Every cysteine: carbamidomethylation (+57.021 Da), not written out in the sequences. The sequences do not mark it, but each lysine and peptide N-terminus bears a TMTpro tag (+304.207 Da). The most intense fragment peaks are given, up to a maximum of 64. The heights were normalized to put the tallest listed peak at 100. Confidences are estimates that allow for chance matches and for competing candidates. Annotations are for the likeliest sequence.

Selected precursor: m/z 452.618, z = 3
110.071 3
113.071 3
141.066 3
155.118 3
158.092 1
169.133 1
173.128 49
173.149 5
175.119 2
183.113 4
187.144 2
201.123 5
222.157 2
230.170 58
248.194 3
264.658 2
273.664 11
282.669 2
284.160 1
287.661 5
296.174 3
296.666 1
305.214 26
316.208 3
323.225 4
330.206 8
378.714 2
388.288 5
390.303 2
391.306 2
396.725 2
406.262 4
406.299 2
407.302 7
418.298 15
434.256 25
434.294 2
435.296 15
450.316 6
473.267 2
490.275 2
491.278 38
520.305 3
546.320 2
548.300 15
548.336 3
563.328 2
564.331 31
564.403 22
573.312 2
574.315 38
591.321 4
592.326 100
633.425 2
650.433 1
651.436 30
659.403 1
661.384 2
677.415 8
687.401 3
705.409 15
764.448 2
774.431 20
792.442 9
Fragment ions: internal IS-CO = 173.128 | internal IS-H2O = 183.113 | internal IS = 201.123 | whole tag = 305.214 | a1+ = 406.262 | b1+ = 434.256 | y1-NH3+ = 434.294 | b2-H2O+ = 473.267 | b2+ = 491.278 | a3+ = 564.331 | y2+ = 564.403 | b3-H2O+ = 574.315 | b3+ = 592.326 | y3-H2O+ = 633.425 | y3+ = 651.436 | a4+ = 677.415 | b4-H2O+ = 687.401 | b4+ = 705.409 | a5+ = 764.448 | b5-H2O+ = 774.431 | b5+ = 792.442
Shortlist:
1. EGTISIK	0.99
Backbone bonds with an ion: 5 of 6; Source protein: Titin (TTN, Q8WZ42); Taxon: Homo sapiens; Residues the ladder does not order: I6-K7

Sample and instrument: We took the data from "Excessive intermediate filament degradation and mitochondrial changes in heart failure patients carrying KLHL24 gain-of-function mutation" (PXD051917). Sampled organism(s): Homo sapiens. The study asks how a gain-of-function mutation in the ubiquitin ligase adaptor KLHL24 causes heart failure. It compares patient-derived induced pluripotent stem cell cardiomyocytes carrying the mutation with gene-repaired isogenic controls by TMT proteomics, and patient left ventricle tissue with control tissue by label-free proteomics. Peptides were generated by digestion with trypsin. MS/MS on Orbitrap Exploris 480, fragmentation by HCD.